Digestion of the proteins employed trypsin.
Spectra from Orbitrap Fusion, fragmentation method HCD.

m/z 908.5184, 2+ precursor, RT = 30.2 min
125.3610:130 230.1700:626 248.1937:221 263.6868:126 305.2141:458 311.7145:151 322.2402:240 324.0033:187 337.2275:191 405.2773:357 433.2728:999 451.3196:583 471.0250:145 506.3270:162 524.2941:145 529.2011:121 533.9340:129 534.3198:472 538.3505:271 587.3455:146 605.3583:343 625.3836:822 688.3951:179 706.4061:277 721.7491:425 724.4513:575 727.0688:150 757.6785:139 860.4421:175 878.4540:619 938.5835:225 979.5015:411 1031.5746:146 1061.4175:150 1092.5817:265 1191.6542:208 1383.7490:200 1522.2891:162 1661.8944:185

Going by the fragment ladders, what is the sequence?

Taking the precursor at m/z 908.5184 with its charge of 2+, we get a neutral mass of 1815.022 Da.

Take water plus a proton (19.018) as the start and read the y series from the C-terminus:
y1 451.3196: +432.3018 = K(+304.21)
y2 538.3505: +87.0309 = S
y3 625.3836: +87.0331 = S
y4 724.4513: +99.0677 = V
y6 938.5835: +214.1322 = tentatively L/I + T, order unknown
Difference between MH+ and the last y ion: 877.45 = an unresolved gap

b ladder from the N-terminus, baseline proton = 1.007:
b1 433.2728: +432.2655 = Q with the terminal +304.21
b2 534.3198: +101.0470 = T
b3 605.3583: +71.0385 = A
b4 706.4061: +101.0478 = T
b6 878.4540: +172.0479 = tentatively D + G, order unknown
b7 979.5015: +101.0475 = T
b8 1092.5817: +113.0802 = L/I
b9 1191.6542: +99.0725 = V
Taking water and the last b ion from MH+ leaves 606.36 = an unresolved gap

Reading, N- to C-terminus: [+304.2071]-QTAT[172.0479 Da]TLVSSK[+304.2071] (unresolved stretches are given as masses). L is written for L/I.

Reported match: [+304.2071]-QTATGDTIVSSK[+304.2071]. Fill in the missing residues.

The gap of 172.0479 is GD, calculated 172.048.
Calculated mass 1815.023 Da; observed 1815.022 Da.

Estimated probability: 99%
Peak labels:
intact tag	305.21
a1	405.28
b1	433.27
y1	451.32
a2	506.33
b2	534.32
y2	538.35
b3-H2O	587.35
b3	605.36
y3	625.38
b4-H2O	688.40
b4	706.41
y4	724.45
b6-H2O	860.44
b6	878.45
y6	938.58
b7	979.50
b8	1092.58
b9	1191.65